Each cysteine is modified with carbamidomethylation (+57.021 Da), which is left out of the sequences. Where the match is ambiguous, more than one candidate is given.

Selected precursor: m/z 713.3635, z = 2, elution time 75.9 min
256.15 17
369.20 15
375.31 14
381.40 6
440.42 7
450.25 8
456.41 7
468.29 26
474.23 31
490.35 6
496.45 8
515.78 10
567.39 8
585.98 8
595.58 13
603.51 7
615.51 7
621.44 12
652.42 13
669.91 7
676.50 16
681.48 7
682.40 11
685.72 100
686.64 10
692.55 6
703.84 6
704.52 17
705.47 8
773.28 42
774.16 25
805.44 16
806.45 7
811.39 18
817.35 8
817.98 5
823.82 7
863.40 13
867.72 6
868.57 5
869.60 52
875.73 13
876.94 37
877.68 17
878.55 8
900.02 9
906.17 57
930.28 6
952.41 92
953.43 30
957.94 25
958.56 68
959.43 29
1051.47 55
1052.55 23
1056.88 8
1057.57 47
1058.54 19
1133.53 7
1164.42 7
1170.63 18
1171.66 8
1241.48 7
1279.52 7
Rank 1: SPALVFEDADLDK[Label:13C(6)]
Probability correct: 99%
Not ruled out: none close
Calculated monoisotopic mass: 1424.7131 Da | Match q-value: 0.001
Peaks accounted for: 381.40 (y_3); 496.45 (y_4); 567.39 (y_5); 682.40 (y_6); 811.39 (y_7); 958.56 (y_8); 1057.57 (y_9); 1170.63 (y_10); 585.98 (y_10^2); 621.44 (y_11^2); 669.91 (y_12^2); 256.15 (b_3); 369.20 (b_4); 468.29 (b_5); 615.51 (b_6); 450.25 (b_5-H2O); 440.42 (a_5); 704.52 (p-H2O^2); 959.43 (y_8 isotope); 1058.54 (y_9 isotope); 1171.66 (y_10 isotope)

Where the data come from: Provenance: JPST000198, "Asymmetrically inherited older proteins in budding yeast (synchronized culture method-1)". The sample was prepared from Saccharomyces cerevisiae. Sample conditions: material: daughter cells; treatment: alpha-factor synchronization; time: one cell cycle after G1 release; fraction: fraction 2. Protein digestion was performed with trypsin. Mass spectrometer used: LTQ Orbitrap. The fragment scans are low resolution (about ±0.5 m/z).